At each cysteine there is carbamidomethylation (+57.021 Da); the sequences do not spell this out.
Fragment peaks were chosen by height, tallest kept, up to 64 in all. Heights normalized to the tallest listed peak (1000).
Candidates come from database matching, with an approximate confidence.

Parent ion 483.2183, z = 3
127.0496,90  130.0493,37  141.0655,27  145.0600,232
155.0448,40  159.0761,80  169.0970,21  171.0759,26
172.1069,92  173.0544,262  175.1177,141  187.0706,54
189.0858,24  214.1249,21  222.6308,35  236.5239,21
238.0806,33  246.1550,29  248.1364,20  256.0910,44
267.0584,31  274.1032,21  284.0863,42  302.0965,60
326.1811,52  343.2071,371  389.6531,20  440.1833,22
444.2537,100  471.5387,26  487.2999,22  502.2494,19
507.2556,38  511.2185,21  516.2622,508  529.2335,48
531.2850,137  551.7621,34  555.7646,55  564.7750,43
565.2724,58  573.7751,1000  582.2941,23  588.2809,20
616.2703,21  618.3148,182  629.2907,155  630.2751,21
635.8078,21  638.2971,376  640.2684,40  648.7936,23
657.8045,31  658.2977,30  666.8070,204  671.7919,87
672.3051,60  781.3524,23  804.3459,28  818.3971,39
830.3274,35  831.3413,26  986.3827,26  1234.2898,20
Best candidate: DGEDGRAESSTPAR (very high)
Modifications: none; Precursor error: -0.3 ppm; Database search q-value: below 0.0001; Neutral mass: 1446.633 Da
Ions assigned: 145.0600 (a2) | 155.0448 (b2-H2O) | 159.0761 (internal GE-CO) | 169.0970 (internal PA) | 171.0759 (internal ST-H2O) | 172.1069 (y3^2+) | 173.0544 (b2) | 175.1177 (y1) | 187.0706 (internal GE) | 189.0858 (internal ST) | 222.6308 (y4^2+) | 246.1550 (y2) | 274.1032 (a3) | 284.0863 (b3-H2O) | 302.0965 (b3) | 326.1811 (y3-NH3) | 343.2071 (y3) | 444.2537 (y4) | 507.2556 (y10-H2O^2+) | 516.2622 (y10^2+) | 531.2850 (y5) | 564.7750 (y11-H2O^2+) | 565.2724 (y11-H2O^2+ isotope) | 573.7751 (y11^2+) | 618.3148 (y6) | 629.2907 (y12-H2O^2+) | 638.2971 (y12^2+) | 657.8045 (y13-H2O^2+) | 658.2977 (y13-NH3^2+) | 666.8070 (y13^2+) | 818.3971 (y8) | 830.3274 (b8) | 986.3827 (b10-H2O)

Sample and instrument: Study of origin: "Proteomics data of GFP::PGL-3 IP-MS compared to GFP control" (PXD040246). Source organism: Caenorhabditis elegans. Experimental condition: material: embryos; treatment: heat stress (26 °C); extract: GFP-Trap immunoprecipitation. Enzyme used for proteolysis: trypsin. Run on Orbitrap Exploris 480, fragmented with HCD.